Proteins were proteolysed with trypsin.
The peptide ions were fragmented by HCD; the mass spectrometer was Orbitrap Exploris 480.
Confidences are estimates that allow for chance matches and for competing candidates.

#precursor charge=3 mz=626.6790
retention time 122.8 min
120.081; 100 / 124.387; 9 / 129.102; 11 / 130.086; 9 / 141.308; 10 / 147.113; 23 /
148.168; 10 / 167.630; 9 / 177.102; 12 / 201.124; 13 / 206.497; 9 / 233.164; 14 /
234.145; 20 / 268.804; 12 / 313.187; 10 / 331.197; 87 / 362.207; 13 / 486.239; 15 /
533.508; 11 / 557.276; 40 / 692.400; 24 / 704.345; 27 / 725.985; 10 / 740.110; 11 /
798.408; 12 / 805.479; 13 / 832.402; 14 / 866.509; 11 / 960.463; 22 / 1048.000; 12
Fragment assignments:
y1 +K	147.113
y2 +S	234.145
y3 +P	331.197
y6 +FTI	692.400
y7 +L	805.479
b4	486.239
b5 +A	557.276
b6 +F	704.345
b7 +Q	832.402
b8 +Q	960.463
y1-H2O	129.102
y1-NH3	130.086
y3-H2O	313.187
LFT internal	362.207
F immonium	120.081
Peptide call: M(ox)PLQAFQQLLFTIPSK
ID confidence: firm
Other possibilities: nothing close
Molecular formula: C88H140N20O23S
Monoisotopic mass: 1877.0121 Da
Mass error: +1.6 ppm
Intensity explained: 72%
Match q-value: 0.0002
Observed mass: 1877.015 Da
Stretches of unproven order: M1-Q4, F11-I13